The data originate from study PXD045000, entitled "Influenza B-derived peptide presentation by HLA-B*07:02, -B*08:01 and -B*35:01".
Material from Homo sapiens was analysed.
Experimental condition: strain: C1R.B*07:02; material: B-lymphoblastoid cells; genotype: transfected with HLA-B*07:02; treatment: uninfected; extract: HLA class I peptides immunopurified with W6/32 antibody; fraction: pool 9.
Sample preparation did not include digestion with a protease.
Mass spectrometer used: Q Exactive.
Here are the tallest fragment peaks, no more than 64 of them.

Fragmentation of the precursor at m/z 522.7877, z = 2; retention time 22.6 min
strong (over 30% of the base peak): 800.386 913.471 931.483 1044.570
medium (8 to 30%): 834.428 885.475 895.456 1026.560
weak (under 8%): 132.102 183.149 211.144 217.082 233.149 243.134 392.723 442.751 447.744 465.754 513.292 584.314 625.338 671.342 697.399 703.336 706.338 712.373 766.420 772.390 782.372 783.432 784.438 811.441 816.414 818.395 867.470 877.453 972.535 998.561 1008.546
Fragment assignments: 132.10 y1, 706.34 y6, 834.43 y7, 931.48 y8, 211.14 b2, 697.40 b6, 784.44 b7, 392.72 b7^2+, 913.47 b8, 243.13 y2-H2O, 816.41 y7-H2O, 766.42 b7-H2O, 895.46 b8-H2O, 183.15 a2, 885.48 a8, 1044.57 precursor, 217.08 internal-SE, 584.31 internal-PKRSD
Match: LPKRSDSEL - 0.99
Theoretical neutral mass: 1043.5611 Da | Cleavages seen: 6 of 8 | Residues whose order the peaks leave open: R4-D6